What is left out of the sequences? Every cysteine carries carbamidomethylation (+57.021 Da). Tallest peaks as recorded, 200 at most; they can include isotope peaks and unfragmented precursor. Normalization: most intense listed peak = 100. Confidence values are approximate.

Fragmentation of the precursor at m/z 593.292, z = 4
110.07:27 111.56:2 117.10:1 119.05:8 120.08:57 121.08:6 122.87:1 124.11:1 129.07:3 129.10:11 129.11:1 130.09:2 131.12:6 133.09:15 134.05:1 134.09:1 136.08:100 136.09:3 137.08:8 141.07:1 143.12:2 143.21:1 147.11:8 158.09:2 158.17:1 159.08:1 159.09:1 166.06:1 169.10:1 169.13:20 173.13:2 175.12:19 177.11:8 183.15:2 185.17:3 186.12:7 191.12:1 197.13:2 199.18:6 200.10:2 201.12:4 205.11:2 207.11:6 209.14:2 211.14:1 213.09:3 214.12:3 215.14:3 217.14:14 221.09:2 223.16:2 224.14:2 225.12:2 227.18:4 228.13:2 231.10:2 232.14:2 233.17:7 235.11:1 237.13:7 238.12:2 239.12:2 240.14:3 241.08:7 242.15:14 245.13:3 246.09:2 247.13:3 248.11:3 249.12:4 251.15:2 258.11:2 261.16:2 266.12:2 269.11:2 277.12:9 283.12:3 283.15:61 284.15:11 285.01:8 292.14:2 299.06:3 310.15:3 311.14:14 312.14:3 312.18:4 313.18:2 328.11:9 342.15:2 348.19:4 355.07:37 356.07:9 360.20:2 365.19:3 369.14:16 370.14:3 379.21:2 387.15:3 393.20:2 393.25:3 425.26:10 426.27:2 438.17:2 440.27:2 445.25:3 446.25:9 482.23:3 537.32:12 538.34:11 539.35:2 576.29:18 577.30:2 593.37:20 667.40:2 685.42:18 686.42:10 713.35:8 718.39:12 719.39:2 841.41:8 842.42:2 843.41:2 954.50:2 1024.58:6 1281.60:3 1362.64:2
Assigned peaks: [(175.12, "y1 +R"), (232.14, "y2 +G"), (445.25, "y4 +NV"), (576.29, "y5 +M"), (713.35, "y6 +H"), (841.41, "y8 +GA"), (954.50, "y9 +I"), (1281.60, "y12 +PDD"), (311.14, "b2 +YF"), (158.09, "y1-NH3"), (843.41, "b7-H2O"), (283.15, "a2"), (129.07, "int(GA)"), (186.12, "int(NV-CO)"), (200.10, "int(QA)"), (209.14, "int(HV-CO)"), (213.09, "int(PD)"), (214.12, "int(NV)"), (228.13, "int(VQ)"), (233.17, "int(FL-CO)"), (237.13, "int(HV)"), (239.12, "int(TH)"), (242.15, "int(LQ)"), (246.09, "int(MN)"), (261.16, "int(FL)"), (266.12, "int(GAH)"), (269.11, "int(HM)"), (292.14, "int(ATH-H2O)"), (310.15, "int(ATH)"), (328.11, "int(PDD)"), (365.19, "int(HVQ)"), (110.07, "imm. H"), (120.08, "imm. F"), (129.11, "imm. R"), (136.08, "imm. Y"), (121.08, "imm. F isotope"), (137.08, "imm. Y isotope"), (284.15, "a2 isotope"), (312.14, "b2 isotope"), (577.30, "y5 isotope")]
Match: YFLQATHVQPDDIGAHMNVGR selected as M+1 (90%)
Modifications: none
Molecular formula: C104H157N31O31S
Explained intensity: 50%
Backbone bonds with an ion: 9 of 20
Source protein: Protein O-mannosyl-transferase TMTC3 (TMTC3, Q6ZXV5)
Residues: 468-488
Protein's organism: Homo sapiens
Precursor neutral mass: 2369.139 Da (M+1 peak)

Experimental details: organism=Homo sapiens. Enzyme: trypsin. Fragmentation method: HCD.